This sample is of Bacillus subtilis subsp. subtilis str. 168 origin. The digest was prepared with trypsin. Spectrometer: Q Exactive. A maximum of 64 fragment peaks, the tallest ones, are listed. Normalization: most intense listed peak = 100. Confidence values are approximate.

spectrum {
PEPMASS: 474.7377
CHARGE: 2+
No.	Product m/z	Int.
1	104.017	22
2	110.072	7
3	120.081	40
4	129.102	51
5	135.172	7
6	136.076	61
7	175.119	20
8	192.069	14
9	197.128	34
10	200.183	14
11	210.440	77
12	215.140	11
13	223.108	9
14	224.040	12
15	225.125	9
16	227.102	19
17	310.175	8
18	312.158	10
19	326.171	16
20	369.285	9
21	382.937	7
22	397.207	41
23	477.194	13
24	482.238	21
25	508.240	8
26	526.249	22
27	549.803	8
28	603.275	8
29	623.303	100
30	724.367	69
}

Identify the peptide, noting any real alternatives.
[Gln->pyro-Glu]-QLTPESYK [0.99]

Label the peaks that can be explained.
129.102,y1-H2O
136.076,immonium Y
197.128,a2
215.140,internal-LT
225.125,b2
227.102,internal-PE
310.175,y2
312.158,y5^2
326.171,b3
397.207,y3
477.194,internal-PESY
508.240,y4-H2O
526.249,y4
623.303,y5

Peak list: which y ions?
y2, y3, y4 and y5.

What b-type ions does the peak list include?
b2 and b3.

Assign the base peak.
At m/z 623.303: y5, corresponding to the last 5 residues (PESYK), charge 1+.

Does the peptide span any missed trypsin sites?
Count: 0.